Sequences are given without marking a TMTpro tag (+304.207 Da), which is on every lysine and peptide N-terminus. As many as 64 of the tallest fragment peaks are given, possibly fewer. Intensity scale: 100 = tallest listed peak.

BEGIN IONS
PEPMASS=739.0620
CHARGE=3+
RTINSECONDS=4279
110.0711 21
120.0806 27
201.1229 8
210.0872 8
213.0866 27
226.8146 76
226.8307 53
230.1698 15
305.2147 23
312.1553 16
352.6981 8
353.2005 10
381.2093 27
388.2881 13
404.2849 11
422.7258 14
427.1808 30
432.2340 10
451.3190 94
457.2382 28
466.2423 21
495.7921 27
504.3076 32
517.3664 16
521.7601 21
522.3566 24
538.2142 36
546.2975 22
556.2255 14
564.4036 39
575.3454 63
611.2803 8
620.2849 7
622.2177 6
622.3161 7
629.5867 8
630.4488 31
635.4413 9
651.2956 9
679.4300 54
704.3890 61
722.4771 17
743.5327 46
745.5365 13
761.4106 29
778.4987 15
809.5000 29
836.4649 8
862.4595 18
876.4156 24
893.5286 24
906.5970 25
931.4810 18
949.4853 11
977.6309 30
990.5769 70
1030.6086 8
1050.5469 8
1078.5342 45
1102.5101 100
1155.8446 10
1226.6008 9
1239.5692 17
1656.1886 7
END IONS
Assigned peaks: y1 +K at 451.3190, y2 +L at 564.4036, y3 +D at 679.4300, y4 +V at 778.4987, y5 +D at 893.5286, y6 +P at 990.5769, y6(2+) at 495.7921, b3 +GAA at 504.3076, b4 +A at 575.3454, b5 +E at 704.3890, b6 +G at 761.4106, b7 +T at 862.4595, b8 +S at 949.4853, b9 +E at 1078.5342, b8-18 at 931.4810, internal-PDV at 312.1553, internal-PDVD at 427.1808, imm. F at 120.0806, intact tag at 305.2147
Peptide: GAAAEGTSEFPDVDLK (0.99)
Calculated monoisotopic mass: 2214.1665 Da; Precursor mass error: -1.1 ppm; Matched intensity: 43%; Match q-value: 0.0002; Protein: Protein containing CheY-like receiver (Bd2469, Q6MKD1); Residues: 214-229; Organism: Bdellovibrio bacteriovorus; Observed mass: 2214.164 Da; Residues the ladder does not order: G1-A3

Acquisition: The origin of the sample is Bdellovibrio bacteriovorus HD100. Sample conditions: strain: HD100 and K-12 MG1655; material: cell pellet; genotype: wild type; medium: Ca/HEPES buffer. Peptides were produced with trypsin as the protease. What were the spectra measured on? Orbitrap Fusion Lumos.